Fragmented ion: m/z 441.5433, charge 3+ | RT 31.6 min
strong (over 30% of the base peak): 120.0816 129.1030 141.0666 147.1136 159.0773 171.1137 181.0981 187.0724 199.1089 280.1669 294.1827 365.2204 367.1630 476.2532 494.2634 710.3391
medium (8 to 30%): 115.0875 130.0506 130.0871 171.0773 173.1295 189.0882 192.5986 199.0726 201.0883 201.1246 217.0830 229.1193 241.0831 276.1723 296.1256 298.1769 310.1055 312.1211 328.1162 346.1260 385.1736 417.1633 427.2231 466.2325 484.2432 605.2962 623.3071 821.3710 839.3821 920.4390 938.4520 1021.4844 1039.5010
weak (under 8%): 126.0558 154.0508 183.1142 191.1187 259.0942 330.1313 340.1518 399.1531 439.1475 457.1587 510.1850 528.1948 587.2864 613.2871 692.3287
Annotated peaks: 147.1136 is y1+; 294.1827 is y2+; 365.2204 is y3+; 183.1142 is y3++; 494.2634 is y4+; 623.3071 is y5+; 710.3391 is y6+; 839.3821 is y7+; 938.4520 is y8+; 1039.5010 is y9+; 187.0724 is b2+; 385.1736 is b4+; 484.2432 is b5+; 613.2871 is b6+; 129.1030 is y1-H2O+; 130.0871 is y1-NH3+; 276.1723 is y2-H2O+; 476.2532 is y4-H2O+; 605.2962 is y5-H2O+; 692.3287 is y6-H2O+; 821.3710 is y7-H2O+; 920.4390 is y8-H2O+; 1021.4844 is y9-H2O+; 367.1630 is b4-H2O+; 466.2325 is b5-H2O+; 159.0773 is a2+; 171.1137 is int PT-CO; 173.1295 is int TV-CO; 181.0981 is int PT-H2O; 189.0882 is int ES-CO; 199.0726 is int ES-H2O; 199.1089 is int PT; 201.0883 is int EA; 201.1246 is int TV; 217.0830 is int ES; 229.1193 is int VE; 241.0831 is int EE-H2O; 259.0942 is int EE; 280.1669 is int PTV-H2O; 298.1769 is int PTV; 312.1211 is int EEA-H2O; 328.1162 is int ESE-H2O; 330.1313 is int EEA; 346.1260 is int ESE; 417.1633 is int SEEA; 427.2231 is int PTVE; 120.0816 is immonium F
Best hit: ADPTVESEEAFK
Assignment confidence: 99%
Modified residues: none
Elemental formula: C57H87N13O23
Backbone bonds with an ion: 10 of 11
Protein's organism: Homo sapiens
Measured neutral mass: 1321.608 Da

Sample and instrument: This one is from Homo sapiens. Enzymatic digestion was performed using trypsin. Fragmentation = HCD.